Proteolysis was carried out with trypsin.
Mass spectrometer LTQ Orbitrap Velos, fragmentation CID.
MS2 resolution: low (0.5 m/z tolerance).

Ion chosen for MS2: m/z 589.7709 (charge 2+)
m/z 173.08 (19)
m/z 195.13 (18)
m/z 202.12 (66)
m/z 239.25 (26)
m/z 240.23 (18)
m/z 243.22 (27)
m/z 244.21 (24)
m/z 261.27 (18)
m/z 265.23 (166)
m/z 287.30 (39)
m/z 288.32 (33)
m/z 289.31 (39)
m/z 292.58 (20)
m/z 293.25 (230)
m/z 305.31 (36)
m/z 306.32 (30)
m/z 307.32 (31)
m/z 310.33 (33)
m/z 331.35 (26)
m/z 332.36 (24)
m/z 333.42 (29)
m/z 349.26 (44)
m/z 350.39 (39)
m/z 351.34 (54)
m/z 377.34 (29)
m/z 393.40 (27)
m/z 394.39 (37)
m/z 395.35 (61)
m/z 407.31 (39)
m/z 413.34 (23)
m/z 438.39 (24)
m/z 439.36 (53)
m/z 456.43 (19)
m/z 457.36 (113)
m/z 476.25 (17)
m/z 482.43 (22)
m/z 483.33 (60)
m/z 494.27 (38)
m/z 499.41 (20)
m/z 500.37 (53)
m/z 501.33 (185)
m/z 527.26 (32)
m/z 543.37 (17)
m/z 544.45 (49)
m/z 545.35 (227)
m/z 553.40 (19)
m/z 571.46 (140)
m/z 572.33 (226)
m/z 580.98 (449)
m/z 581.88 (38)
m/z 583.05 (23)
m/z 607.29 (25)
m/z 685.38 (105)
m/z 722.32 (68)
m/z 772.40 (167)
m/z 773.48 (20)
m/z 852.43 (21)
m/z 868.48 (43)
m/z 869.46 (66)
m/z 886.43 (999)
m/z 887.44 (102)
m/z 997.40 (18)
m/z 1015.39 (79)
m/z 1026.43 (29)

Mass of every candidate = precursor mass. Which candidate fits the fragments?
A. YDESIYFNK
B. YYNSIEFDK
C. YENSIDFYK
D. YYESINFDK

Which one? C, YENSIDFYK.

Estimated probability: 99%
Assignments:
| m/z | ion |
|---|---|
| 265.23 | a2 |
| 293.25 | b2 or y2-NH3 |
| 310.33 | y2 |
| 407.31 | b3 |
| 457.36 | y3 |
| 476.25 | b4-H2O |
| 494.27 | b4 |
| 572.33 | y4 |
| 580.98 | precursor-H2O++ |
| 607.29 | b5 |
| 685.38 | y5 |
| 722.32 | b6 |
| 772.40 | y6 |
| 773.48 | y6 M+1 |
| 852.43 | b7-NH3 |
| 868.48 | y7-H2O |
| 886.43 | y7 |
| 887.44 | y7 M+1 |